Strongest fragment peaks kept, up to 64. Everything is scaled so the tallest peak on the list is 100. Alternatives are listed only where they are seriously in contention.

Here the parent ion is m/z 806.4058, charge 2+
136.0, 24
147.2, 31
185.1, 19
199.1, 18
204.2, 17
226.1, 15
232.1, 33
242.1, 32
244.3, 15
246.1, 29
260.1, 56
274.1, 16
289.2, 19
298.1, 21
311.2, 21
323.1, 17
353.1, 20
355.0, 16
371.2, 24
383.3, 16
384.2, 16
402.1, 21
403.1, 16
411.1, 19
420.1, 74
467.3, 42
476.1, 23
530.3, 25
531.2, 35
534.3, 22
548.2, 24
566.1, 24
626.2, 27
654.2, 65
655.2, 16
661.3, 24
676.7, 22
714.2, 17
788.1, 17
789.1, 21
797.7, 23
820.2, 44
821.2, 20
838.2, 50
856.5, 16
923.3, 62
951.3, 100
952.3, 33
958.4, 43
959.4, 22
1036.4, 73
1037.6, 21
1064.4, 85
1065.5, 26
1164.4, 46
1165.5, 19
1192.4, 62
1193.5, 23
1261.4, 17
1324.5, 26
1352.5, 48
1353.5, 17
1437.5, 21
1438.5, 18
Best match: SSGTSYPD[Carbamidomethyl]VLKC[Carbamidomethyl]LK
Est. probability: 60%
Next best: [Carbamidomethyl]-SSGTSYPDVLKC[Carbamidomethyl]LK (prob. 10%)
Measured neutral mass: 1610.797 Da
Matched peaks for the leading candidate: 260.1: y2+, 548.2: y4+, 661.3: y5+, 1437.5: y12+, 232.1: b3+, 951.3: b9+, 1064.4: b10+, 1352.5: b12+, 676.7: b12++, 242.1: y2-H2O+, 530.3: y4-H2O+, 566.1: b6-NH3+, 1324.5: a12+, 147.2: y1+ or a2+, 402.1: y3-H2O+ or b5-H2O+, 420.1: y3+ or b5+, 1192.4: y9+ or b11+, 136.0: immonium Y, 952.3: b9+ iso1, 1065.5: b10+ iso1, 1353.5: b12+ iso1, 1438.5: y12+ iso1

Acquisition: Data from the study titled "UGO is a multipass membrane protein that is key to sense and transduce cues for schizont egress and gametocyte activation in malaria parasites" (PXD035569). The sample originates from Plasmodium berghei ANKA. Sample conditions: strain: ANKA; material: purified gametocytes; extract: co-immunoprecipitation, on-bead trypsin digest. The peptides come from proteins digested with trypsin. The instrument used was Orbitrap Fusion Lumos. MS2 resolution: low (0.5 m/z tolerance).